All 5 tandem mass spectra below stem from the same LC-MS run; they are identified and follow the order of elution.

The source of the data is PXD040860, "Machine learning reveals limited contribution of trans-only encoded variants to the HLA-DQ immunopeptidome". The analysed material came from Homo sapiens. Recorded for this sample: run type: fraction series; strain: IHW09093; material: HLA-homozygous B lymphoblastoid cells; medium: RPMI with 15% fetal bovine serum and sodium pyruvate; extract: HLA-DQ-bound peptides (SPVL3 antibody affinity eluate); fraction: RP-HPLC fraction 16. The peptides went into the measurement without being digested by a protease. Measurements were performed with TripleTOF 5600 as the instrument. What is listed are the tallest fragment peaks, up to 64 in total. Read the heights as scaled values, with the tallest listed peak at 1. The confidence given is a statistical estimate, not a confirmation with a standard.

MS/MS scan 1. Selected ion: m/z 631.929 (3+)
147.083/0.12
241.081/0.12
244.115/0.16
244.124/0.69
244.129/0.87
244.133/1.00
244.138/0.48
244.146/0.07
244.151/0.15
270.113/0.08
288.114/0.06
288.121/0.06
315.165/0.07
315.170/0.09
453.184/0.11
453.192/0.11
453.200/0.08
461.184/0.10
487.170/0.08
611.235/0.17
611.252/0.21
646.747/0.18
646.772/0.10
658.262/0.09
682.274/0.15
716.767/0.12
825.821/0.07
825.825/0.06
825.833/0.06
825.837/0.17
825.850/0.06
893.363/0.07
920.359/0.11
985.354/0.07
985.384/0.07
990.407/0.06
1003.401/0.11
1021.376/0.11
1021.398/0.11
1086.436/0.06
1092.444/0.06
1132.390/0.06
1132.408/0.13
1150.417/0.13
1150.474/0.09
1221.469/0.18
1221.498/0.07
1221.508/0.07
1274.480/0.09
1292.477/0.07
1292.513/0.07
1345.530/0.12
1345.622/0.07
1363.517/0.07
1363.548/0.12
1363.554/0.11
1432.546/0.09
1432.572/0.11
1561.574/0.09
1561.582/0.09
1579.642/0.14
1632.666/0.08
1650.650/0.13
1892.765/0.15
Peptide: EEDRQM(+15.99)DTEAAASEAPQ (prob. 0.98)
Mods: oxidation on M6
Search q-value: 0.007
Peak annotations:
241.081  b2-H2O
244.129  y2
270.113  internal ASE-H2O
288.121  internal ASE
315.165  y3
611.235  b10^2
646.747  b11^2
658.262  b5
682.274  b12^2
716.767  b13-H2O^2
825.833  b15^2
920.359  b7
1003.401  b8-H2O
1021.398  b8
1086.436  b9-CH4SO
1132.408  b9-H2O
1150.417  b9
1221.469  b10
1274.480  b11-H2O
1292.513  b11
1345.530  b12-H2O
1363.548  b12
1432.572  b13-H2O
1561.582  b14-H2O
1579.642  b14
1632.666  b15-H2O
1650.650  b15

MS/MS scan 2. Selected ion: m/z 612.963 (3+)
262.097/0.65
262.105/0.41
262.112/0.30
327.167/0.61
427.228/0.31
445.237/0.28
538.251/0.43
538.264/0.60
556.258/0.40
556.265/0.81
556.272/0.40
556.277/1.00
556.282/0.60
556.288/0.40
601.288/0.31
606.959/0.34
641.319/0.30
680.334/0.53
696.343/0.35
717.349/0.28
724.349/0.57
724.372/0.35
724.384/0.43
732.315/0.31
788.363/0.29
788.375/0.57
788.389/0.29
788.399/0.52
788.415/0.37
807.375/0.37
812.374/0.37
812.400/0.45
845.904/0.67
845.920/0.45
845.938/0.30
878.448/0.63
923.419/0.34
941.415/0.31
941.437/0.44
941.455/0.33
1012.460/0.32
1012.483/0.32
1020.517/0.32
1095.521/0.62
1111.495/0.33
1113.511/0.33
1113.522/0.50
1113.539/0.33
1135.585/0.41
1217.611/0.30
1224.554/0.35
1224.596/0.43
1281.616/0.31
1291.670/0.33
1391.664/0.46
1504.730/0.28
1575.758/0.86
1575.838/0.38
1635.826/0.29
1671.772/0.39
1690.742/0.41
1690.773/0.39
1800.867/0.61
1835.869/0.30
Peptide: APSATQPATAETQHIADQ (prob. 0.99)
Mods: none
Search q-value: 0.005
Protein match: Cystatin-B (CSTB, P04080)
Protein positions: 5-22
Peak annotations:
262.105  y2
327.167  b4
538.264  b6-H2O
556.272  b6
606.959  precursor-H2O^3
641.319  y12^2
696.343  b14^2
724.372  b8
788.389  b16^2
807.375  b9-H2O
812.400  y7
845.904  b17^2
878.448  b10-H2O
923.419  y8-H2O
941.437  y8
1012.460  y9
1095.521  y10-H2O
1113.522  y10
1281.616  y12
1391.664  b14
1504.730  b15
1575.758  b16
1690.773  b17

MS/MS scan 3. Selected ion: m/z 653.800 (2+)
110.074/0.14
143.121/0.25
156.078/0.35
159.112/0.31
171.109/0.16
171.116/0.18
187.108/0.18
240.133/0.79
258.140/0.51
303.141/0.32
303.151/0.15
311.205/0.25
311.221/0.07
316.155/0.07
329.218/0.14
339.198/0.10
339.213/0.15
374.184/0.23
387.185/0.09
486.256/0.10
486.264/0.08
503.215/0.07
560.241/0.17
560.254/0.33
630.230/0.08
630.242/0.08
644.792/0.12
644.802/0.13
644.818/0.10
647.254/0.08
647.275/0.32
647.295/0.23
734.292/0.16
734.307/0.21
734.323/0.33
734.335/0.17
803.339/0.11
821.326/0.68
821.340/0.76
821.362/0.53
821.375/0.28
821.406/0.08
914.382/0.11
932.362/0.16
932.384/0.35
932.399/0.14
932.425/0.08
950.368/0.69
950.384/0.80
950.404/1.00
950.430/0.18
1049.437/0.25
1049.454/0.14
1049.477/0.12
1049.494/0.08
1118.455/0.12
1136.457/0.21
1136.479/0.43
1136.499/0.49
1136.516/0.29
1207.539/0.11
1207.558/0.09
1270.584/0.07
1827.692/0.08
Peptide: VASVESSSGEAFH (prob. 0.99)
Mods: none
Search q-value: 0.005
Protein match: Alpha-2-HS-glycoprotein (AHSG, P12763)
Protein positions: 318-330
Peak annotations:
110.074  immonium H
143.121  a2
156.078  y1
159.112  internal SV-CO
171.116  b2
187.108  internal SV
240.133  b3-H2O
258.140  b3
303.141  y2
316.155  internal SVE
339.198  b4-H2O
374.184  y3
387.185  internal ASVE
486.256  b5
503.215  y4
560.241  y5
644.792  precursor-H2O^2
647.275  y6
734.307  y7
803.339  y8-H2O
821.340  y8
932.384  y9-H2O
950.384  y9
1049.454  y10
1118.455  y11-H2O
1136.479  y11
1207.539  y12

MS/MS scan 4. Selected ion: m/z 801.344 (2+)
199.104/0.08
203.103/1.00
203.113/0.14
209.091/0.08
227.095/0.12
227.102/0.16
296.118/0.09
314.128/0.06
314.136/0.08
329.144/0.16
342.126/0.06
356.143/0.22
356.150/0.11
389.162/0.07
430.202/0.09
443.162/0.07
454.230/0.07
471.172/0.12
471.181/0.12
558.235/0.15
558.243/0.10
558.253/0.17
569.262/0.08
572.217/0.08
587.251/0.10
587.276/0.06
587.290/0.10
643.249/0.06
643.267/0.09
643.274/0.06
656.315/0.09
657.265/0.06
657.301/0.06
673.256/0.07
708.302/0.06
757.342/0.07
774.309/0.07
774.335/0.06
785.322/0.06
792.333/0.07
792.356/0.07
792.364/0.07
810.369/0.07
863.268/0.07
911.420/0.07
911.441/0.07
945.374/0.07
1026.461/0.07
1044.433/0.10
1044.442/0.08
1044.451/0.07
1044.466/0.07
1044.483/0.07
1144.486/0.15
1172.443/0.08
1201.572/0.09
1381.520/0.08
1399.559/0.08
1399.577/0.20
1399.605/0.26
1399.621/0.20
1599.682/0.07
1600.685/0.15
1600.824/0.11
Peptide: VNDEPTTATDPEEPS (prob. 0.98)
Mods: none
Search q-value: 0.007
Protein match: NEDD4-like E3 ubiquitin-protein ligase WWP2 (WWP2, O00308)
Protein positions: 235-249
Peak annotations:
203.103  y2
314.136  y3-H2O
329.144  b3
342.126  internal DEP
356.143  internal PEE
389.162  internal TATD
443.162  y4-H2O
471.172  internal DPEE
558.243  y5
673.256  y6
757.342  b7
774.309  y7
792.333  precursor-H2O^2
810.369  b8-H2O
911.420  b9-H2O
1026.461  b10-H2O
1044.451  b10
1144.486  y11
1399.577  b13

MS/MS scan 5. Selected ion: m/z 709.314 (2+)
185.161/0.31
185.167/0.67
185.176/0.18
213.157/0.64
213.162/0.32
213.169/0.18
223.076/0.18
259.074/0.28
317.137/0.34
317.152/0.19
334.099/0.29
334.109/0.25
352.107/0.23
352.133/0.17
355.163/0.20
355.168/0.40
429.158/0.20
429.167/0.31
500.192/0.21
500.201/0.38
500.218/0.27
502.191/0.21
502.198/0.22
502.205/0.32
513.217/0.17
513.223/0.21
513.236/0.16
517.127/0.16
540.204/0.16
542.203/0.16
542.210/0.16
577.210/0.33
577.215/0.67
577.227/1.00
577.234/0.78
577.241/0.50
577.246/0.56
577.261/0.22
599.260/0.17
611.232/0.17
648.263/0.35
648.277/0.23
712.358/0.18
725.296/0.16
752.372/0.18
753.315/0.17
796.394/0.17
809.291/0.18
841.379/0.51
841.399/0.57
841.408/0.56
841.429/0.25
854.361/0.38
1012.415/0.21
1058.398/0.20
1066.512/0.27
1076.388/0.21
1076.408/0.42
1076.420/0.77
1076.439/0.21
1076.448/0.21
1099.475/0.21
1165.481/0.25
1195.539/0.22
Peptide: VIEPDTDAPQEM(+15.99)G (prob. 0.99)
Mods: oxidation on M12
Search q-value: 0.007
Peak annotations:
185.167  a2
213.162  b2
223.076  y2
334.109  y3-H2O
352.107  y3
355.163  internal PQE
429.158  internal PDTD
500.201  internal PDTDA
502.198  internal PQEM(+15.99)
513.236  y5-CH4SO
577.227  y5
648.263  y6
752.372  b7-H2O
841.399  b8
1012.415  y10-CH4SO
1058.398  y10-H2O
1066.512  b10
1076.420  y10
1195.539  b11